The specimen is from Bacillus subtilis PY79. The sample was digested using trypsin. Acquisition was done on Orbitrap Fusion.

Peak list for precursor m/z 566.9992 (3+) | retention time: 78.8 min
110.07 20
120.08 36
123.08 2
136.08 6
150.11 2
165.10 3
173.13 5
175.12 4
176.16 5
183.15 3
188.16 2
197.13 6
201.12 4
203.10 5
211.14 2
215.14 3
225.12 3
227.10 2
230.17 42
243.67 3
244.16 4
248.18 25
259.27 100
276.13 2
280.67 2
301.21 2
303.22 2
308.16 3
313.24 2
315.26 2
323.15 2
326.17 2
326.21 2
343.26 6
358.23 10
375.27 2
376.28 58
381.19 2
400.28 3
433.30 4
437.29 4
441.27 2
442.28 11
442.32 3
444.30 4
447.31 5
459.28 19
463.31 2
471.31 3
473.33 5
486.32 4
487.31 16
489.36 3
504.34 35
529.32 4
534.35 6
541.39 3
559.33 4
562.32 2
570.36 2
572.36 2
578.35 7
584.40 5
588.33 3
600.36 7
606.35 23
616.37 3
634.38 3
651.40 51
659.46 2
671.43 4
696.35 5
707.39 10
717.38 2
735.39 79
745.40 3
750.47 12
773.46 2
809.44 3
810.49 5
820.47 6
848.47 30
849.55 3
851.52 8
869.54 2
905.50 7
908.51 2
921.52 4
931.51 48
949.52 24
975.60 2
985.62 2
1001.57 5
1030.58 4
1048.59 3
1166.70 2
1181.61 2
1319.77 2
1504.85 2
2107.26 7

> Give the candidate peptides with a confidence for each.
(+229.16)-QTFELTVFQK(+229.16)
How sure: 99%

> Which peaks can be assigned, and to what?
b4 = 735.39, y1 = 376.28, y3 = 651.40, b6-H2O = 931.51, cleaved tag = 230.17, imm. F = 120.08, y2 = 504.34, b5 = 848.47, b6 = 949.52, b3 = 606.35, b2 = 459.28, y2-NH3 = 487.31, y4 = 750.47, a4 = 707.39, b1 = 358.23, y5 = 851.52, a3 = 578.35, internal LT-H2O = 197.13, a5 = 820.47, internal TV-CO = 173.13, b7-H2O = 1030.58, internal TV = 201.12, a6 = 921.52, y2-H2O = 486.32, y2-NH3^2 = 244.16, b3-H2O = 588.33, b7 = 1048.59, internal LT = 215.14, y3-NH3 = 634.38, b2-H2O = 441.27, internal FQ = 276.13, y3^2 = 326.21, b4-H2O = 717.38

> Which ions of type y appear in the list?
y1, y2, y3, y4 and y5.